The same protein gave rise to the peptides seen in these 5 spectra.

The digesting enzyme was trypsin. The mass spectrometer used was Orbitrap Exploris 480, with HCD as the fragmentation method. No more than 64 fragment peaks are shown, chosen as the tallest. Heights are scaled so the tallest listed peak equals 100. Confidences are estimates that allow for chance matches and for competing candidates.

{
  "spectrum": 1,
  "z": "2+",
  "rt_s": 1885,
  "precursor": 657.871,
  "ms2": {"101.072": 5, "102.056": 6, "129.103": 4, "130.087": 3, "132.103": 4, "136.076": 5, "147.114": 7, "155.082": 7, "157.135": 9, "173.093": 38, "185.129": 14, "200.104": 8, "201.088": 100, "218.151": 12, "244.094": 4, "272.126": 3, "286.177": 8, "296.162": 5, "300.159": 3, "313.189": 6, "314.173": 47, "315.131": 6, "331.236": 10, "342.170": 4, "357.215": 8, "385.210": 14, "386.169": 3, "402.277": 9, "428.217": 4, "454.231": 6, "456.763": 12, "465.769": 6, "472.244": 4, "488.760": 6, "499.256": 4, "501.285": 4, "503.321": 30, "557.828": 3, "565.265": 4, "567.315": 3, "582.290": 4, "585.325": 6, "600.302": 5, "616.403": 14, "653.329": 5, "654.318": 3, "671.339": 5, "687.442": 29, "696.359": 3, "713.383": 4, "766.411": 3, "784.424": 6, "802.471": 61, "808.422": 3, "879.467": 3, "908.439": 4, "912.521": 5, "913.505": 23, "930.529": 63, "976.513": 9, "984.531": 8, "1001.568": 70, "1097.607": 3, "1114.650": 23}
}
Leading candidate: AELAQDAITALAK - 99%
Peak annotations:
| m/z | ion |
|---|---|
| 201.088 | b2 |
| 1001.568 | y10 |
| 930.529 | y9 |
| 802.471 | y8 |
| 314.173 | b3 |
| 173.093 | a2 |
| 503.321 | y5 |
| 687.442 | y7 |
| 913.505 | y9-NH3 |
| 1114.650 | y11 |
| 385.210 | b4 |
| 185.129 | internal LA |
| 616.403 | y6 |
| 456.763 | y9-H2O++ |
| 218.151 | y2 |
| 331.236 | y3 |
| 157.135 | internal LA-CO |
| 402.277 | y4 |
| 286.177 | a3 |
| 357.215 | a4 |
| 200.104 | internal AQ |
| 147.114 | y1 |
| 465.769 | y9++ |
| 315.131 | internal AQD |
| 313.189 | internal LAQ |
| 102.056 | Imm-E |
| 101.072 | Imm-Q |
| 912.521 | y9-H2O |
| 296.162 | b3-H2O |
| 129.103 | y1-H2O |
| 244.094 | internal QD |
| 428.217 | internal LAQD |
| 501.285 | y10++ |
| 130.087 | y1-NH3 |
| 300.159 | internal DAI |
| 386.169 | internal AQDA |
| 557.828 | y11++ |

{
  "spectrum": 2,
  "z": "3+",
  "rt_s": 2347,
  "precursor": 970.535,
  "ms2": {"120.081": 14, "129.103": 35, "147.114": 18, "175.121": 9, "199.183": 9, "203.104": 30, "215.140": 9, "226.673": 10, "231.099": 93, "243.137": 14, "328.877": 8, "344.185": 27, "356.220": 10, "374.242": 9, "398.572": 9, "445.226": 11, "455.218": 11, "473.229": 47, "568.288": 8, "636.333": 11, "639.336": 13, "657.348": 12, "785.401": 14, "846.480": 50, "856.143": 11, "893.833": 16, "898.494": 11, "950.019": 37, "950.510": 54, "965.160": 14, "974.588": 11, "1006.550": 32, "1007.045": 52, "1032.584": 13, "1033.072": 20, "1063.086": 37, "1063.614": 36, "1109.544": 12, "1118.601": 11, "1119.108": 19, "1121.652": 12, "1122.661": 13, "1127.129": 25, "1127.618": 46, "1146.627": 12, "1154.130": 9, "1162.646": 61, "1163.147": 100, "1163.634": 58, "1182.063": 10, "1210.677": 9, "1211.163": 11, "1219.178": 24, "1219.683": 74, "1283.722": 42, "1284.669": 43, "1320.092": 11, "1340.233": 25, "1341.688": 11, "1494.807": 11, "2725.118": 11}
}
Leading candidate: TEIELAQILGYGKKEDFKPIFDQVK - 99%
Peak annotations:
| m/z | ion |
|---|---|
| 1163.147 | y20++ M+1 |
| 231.099 | b2 |
| 1162.646 | y20++ |
| 1007.045 | y17++ M+1 |
| 846.480 | y7 |
| 473.229 | b4 |
| 1283.722 | y22++ |
| 950.019 | y16++ |
| 1063.086 | y18++ |
| 129.103 | y1-H2O |
| 1006.550 | y17++ |
| 203.104 | a2 |
| 344.185 | b3 |
| 1340.233 | y23++ |
| 1127.129 | y19++ |
| 1219.178 | y21++ |
| 1119.108 | y19-NH3++ M+1 |
| 147.114 | y1 |
| 893.833 | y23+++ |
| 243.137 | internal EI |
| 120.081 | Imm-F |
| 785.401 | b7 |
| 639.336 | b6-H2O |
| 1122.661 | y9 M+1 |
| 657.348 | b6 |
| 1121.652 | y9 |
| 974.588 | y8 |
| 636.333 | y5 |
| 1118.601 | y19-NH3++ |
| 1211.163 | b21++ |
| 455.218 | b4-H2O |
| 898.494 | b8 |
| 856.143 | y22+++ |
| 356.220 | internal IEL |
| 374.242 | y3 |
| 215.140 | internal EI-CO |
| 1154.130 | y20-NH3++ |
| 1210.677 | y21-NH3++ |

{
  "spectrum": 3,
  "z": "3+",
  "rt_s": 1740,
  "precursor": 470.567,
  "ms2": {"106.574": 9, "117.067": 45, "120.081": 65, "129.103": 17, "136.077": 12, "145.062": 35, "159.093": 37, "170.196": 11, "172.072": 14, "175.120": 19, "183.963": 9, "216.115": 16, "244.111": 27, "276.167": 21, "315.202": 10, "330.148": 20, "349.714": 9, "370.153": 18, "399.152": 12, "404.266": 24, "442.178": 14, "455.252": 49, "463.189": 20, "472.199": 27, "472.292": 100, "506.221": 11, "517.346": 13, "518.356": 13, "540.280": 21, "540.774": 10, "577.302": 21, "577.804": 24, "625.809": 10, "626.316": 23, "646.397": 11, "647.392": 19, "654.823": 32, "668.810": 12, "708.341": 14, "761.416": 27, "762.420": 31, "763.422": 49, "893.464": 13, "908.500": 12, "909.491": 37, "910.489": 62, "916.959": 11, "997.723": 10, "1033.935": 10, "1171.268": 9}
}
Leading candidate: SGNGWFDELKTR - 99%
Peak annotations:
| m/z | ion |
|---|---|
| 120.081 | Imm-F |
| 117.067 | a2 |
| 159.093 | Imm-W |
| 145.062 | b2 |
| 761.416 | y6 |
| 404.266 | y3 |
| 276.167 | y2 |
| 175.120 | y1 |
| 517.346 | y4 |
| 908.500 | y7 |
| 646.397 | y5 |

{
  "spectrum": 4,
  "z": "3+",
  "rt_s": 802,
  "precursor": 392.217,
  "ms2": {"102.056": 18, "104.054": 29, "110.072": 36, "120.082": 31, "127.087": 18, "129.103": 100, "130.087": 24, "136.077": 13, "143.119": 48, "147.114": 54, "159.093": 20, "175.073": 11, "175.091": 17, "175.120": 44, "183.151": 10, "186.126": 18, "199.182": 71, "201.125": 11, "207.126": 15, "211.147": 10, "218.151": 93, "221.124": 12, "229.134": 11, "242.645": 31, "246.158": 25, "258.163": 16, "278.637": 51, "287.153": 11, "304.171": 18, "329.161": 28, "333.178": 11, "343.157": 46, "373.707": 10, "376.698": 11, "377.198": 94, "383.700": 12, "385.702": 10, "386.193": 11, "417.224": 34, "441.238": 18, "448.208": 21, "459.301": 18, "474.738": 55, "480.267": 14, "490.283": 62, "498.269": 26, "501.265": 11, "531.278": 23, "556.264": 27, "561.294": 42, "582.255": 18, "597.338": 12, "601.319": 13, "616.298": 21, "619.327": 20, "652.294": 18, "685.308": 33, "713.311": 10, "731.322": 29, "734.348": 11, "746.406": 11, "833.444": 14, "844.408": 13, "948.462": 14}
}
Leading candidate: LIDSGKIDDAK - 99%
Peak annotations:
| m/z | ion |
|---|---|
| 129.103 | y1-H2O |
| 218.151 | y2 |
| 199.182 | a2 |
| 474.738 | y9++ |
| 147.114 | y1 |
| 561.294 | y5 |
| 417.224 | y8++ |
| 130.087 | y1-NH3 |
| 531.278 | y10++ |
| 448.208 | y4 |
| 833.444 | y8 |
| 948.462 | y9 |
| 333.178 | y3 |
| 201.125 | y2-NH3 |
| 746.406 | y7 |
| 373.707 | y7++ |
Looks chimeric with: FRHDELMAR (3+), giving y1 175.120, y2 246.158, y3 377.198, b3 441.238, y4 490.283, b4 556.264, y5 619.327, b5 685.308

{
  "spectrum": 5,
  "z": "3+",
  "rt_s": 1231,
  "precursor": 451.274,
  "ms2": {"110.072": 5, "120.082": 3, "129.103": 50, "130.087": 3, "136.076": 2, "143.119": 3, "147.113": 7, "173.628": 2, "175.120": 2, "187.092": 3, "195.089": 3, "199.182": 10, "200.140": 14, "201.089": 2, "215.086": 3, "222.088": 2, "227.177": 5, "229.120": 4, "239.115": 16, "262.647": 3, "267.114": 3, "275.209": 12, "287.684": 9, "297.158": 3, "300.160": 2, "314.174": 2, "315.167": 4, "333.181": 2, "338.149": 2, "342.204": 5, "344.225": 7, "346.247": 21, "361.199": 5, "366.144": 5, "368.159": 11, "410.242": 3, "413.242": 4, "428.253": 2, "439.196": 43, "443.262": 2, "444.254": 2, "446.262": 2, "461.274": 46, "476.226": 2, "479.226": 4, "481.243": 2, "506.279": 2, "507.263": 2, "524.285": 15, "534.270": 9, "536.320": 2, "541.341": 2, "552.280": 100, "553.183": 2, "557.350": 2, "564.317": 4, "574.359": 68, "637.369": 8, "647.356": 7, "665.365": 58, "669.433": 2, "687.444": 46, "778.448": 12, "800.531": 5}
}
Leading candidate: THEALILLDAKK - 99%
Peak annotations:
| m/z | ion |
|---|---|
| 552.280 | b5 |
| 574.359 | y5 |
| 665.365 | b6 |
| 129.103 | y1-H2O |
| 687.444 | y6 |
| 461.274 | y4 |
| 439.196 | b4 |
| 346.247 | y3 |
| 239.115 | b2 |
| 524.285 | a5 |
| 200.140 | internal AK |
| 275.209 | y2 |
| 778.448 | b7 |
| 368.159 | b3 |
| 199.182 | internal LI-CO |
| 287.684 | y5++ |
| 534.270 | b5-H2O |
| 637.369 | a6 |
| 344.225 | y6++ |
| 147.113 | y1 |
| 647.356 | b6-H2O |
| 342.204 | internal LLD |
| 110.072 | Imm-H |
| 227.177 | internal LI |
| 800.531 | y7 |
| 413.242 | internal LLDA |
| 229.120 | internal LD |
| 315.167 | internal DAK |
| 130.087 | y1-NH3 |
| 428.253 | internal LDAK |
| 173.628 | y3++ |
| 557.350 | y10++ |
| 201.089 | internal EA |
| 443.262 | y4-H2O |
| 314.174 | internal EAL |
| 338.149 | internal HEA |
| 669.433 | y6-H2O |

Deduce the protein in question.
Heat resistance protein YfdX1 (C3Y92_06055, A0A4P6HIE6, Solidesulfovibrio carbinolicus).

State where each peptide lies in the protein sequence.
AELAQDAITALAK (64-76), THEALILLDAKK (77-88), LIDSGKIDDAK (186-196), TEIELAQILGYGKKEDFKPIFDQVK (253-277), SGNGWFDELKTR (288-299).

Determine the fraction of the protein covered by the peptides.
73 out of 304 residues (24%).